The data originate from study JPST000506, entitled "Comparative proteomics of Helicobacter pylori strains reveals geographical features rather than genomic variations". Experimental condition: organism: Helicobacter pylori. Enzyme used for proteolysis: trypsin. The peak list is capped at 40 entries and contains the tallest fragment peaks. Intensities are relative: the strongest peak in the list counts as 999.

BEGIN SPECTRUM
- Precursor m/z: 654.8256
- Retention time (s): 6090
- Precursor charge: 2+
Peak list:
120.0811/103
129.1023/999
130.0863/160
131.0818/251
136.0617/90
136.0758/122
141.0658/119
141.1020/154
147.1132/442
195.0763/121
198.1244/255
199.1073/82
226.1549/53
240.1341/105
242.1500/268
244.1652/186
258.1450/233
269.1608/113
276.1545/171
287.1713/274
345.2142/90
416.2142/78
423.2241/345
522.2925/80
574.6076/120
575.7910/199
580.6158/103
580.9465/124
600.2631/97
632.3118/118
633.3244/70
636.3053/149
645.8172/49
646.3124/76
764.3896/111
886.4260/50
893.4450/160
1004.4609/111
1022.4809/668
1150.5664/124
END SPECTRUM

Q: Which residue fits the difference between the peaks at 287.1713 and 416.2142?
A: Observed difference: 129.0429. Matching residue: glutamate (E). Residue mass: 129.0426.

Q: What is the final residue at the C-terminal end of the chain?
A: Lysine (K).

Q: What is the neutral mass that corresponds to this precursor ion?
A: 1307.637 Da [(m/z − 1.00728) × 2].

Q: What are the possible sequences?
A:
#1 [+57.0215]-TKEENQVFEK, 0.85

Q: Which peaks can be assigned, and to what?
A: 129.1023 -> y1-H2O, 1022.4809 -> y8, 147.1132 -> y1, 423.2241 -> y3, 287.1713 -> b2, 131.0818 -> a1, 258.1450 -> y2-H2O, 575.7910 -> y9 2+, 276.1545 -> y2, 893.4450 -> y7, 130.0863 -> y1-NH3, 1150.5664 -> y9, 269.1608 -> b2-H2O, 764.3896 -> y6, 1004.4609 -> y8-H2O, 120.0811 -> Imm-F, 522.2925 -> y4, 416.2142 -> b3, 646.3124 -> precursor-NH3 2+, 633.3244 -> y5-NH3, 886.4260 -> b7, 645.8172 -> precursor-H2O 2+

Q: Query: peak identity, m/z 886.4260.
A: Peak at m/z 886.4260, assigned b7: the first 7 residues (TKEENQV), charge 1+.

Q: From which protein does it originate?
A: Phosphoenolpyruvate synthase (ppsA, Q9ZMV4, Helicobacter pylori), residues 346 to 355.